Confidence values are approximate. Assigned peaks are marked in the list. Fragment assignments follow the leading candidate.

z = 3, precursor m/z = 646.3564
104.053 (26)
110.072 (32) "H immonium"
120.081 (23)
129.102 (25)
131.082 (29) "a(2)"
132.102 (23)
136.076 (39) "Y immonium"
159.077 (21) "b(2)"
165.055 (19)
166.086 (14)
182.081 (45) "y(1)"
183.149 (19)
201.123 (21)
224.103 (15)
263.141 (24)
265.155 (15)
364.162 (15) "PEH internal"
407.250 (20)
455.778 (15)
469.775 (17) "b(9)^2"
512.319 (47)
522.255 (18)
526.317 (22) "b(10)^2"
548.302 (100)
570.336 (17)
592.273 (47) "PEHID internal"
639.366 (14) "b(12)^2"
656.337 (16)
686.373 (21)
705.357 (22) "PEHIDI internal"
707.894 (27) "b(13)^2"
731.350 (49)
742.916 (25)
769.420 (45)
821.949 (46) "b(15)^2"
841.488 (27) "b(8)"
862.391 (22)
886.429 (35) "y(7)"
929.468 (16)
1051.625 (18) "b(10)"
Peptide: SAIGKREVPIPEHIDIY
Assignment confidence: 99%
Elemental formula: C88H141N23O26
Monoisotopic mass: 1936.0418 Da
Precursor error: +2.9 ppm
Bond coverage: 8 of 16
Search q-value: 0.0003
Protein: ATP-binding cassette sub-family F member 2 (ABCF2, Q9UG63)
Residues: 129-145
Measured neutral mass: 1936.047 Da

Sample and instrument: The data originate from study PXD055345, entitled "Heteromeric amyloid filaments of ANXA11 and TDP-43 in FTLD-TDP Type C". Taxonomy: Homo sapiens. The sample: material: prefrontal cortex, sarkosyl-insoluble filament extract; clinical group: FTLD-TDP type C; extract: sarkosyl-insoluble, chymotrypsin digest; fraction: 3. Proteins were subjected to digestion with chymotrypsin. Which instrument and fragmentation? Q Exactive Plus and HCD.